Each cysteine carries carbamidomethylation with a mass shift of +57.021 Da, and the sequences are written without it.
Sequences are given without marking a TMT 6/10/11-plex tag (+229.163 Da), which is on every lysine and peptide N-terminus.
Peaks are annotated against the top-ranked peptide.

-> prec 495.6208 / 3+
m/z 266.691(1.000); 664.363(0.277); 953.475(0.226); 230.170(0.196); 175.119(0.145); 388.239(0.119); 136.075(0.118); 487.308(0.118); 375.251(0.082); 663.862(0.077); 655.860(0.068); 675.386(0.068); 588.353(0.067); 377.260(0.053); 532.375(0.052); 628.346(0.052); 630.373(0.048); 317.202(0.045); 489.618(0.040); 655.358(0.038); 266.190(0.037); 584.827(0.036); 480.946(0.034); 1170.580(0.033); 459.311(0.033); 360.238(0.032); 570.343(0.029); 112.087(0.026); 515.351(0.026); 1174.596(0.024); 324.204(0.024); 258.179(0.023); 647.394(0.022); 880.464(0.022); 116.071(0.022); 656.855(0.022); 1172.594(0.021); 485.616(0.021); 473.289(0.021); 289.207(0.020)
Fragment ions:
175.12  y1+
532.38  y2+
266.69  y2++
324.20  y3++
584.83  y8++
317.20  b1+
388.24  b2+
487.31  b3+
588.35  b4+
675.39  b5+
953.48  b7+
515.35  y2-NH3+
258.18  y2-NH3++
630.37  y3-NH3+
880.46  y5-NH3+
570.34  b4-H2O+
289.21  a1+
459.31  a3+
647.39  a5+
489.62  precursor-H2O+++
473.29  internal DK
112.09  imm R-NH3
136.08  imm Y
230.17  cleaved tag
Leading candidate: SAVTSYDKR [confident]
Modified residues: only the fixed ones
Formula: C59[13C]8H111N15[15N]2O20
Calculated mass: 1483.8400 Da
Explained intensity: 74%
Backbone bonds with an ion: 8 of 8
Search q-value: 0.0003
Protein match: Claudin (cldn3, Q98SR2)
Position in protein: 203-211
Taxon: Gallus gallus
Observed mass: 1483.841 Da

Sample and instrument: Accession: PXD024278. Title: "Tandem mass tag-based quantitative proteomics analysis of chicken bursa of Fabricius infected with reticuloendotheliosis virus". The analysed material came from Gallus gallus. Sample details: strain: specific-pathogen-free chicken; material: bursa of Fabricius; fraction: 8. Digested with trypsin. These are HCD spectra acquired on Q Exactive Plus.